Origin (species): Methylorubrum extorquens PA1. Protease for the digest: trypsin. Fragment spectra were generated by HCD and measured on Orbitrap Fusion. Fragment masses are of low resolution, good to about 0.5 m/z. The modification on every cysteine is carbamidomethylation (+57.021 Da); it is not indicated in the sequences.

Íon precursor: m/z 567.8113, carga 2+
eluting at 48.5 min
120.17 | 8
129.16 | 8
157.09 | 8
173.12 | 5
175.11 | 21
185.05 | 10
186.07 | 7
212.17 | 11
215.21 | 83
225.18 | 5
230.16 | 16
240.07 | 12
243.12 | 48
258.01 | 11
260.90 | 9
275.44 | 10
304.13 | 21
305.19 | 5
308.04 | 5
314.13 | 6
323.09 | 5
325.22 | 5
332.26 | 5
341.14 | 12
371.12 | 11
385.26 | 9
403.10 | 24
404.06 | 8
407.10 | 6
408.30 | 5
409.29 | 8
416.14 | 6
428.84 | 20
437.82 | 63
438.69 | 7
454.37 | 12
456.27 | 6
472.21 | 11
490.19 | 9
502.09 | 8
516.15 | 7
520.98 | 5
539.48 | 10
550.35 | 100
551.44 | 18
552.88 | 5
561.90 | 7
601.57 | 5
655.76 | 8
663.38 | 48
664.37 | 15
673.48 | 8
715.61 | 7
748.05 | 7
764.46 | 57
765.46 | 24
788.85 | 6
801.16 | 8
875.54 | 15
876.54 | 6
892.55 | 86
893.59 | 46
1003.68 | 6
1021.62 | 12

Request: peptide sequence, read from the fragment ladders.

The precursor ion at m/z 567.8113 carries charge 2+, so its neutral mass is 1133.608 Da.

y series, read from the C-terminus, starting from water plus a proton (19.018):
y1 175.11: +156.09 = R
y2 304.13: +129.02 = E
y3 403.10: +98.97 = V
y4 550.35: +147.25 = F
y5 663.38: +113.03 = L/I
y6 764.46: +101.08 = T
y7 892.55: +128.09 = K/Q
y8 1021.62: +129.07 = E
Remaining mass between the last y ion and MH+: 113.00 = L/I

The b ladder begins at 1.007 (a proton) and is read from the N-terminus:
b2 243.12: +242.11 = perhaps E + L/I, or K/Q + N (order unknown)
b3 371.12: +128.00 = K/Q
b4 472.21: +101.09 = T

Peptide match IEQTIFVER; calc. mass 1133.608 Da. The mass differences alone cannot distinguish L from I or K from Q.

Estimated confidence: 99%
Annotation:
120.17  imm(F)
157.09  y1-18
175.11  y1
215.21  a2
225.18  b2-18
243.12  b2
304.13  y2
332.26  y5^2
371.12  b3
385.26  y3-18
403.10  y3
404.06  y3 iso1
437.82  y7-18^2
472.21  b4
550.35  y4
551.44  y4 iso1
663.38  y5
664.37  y5 iso1
764.46  y6
765.46  y6 iso1
875.54  y7-17
876.54  y7-17 iso1
892.55  y7
893.59  y7 iso1
1021.62  y8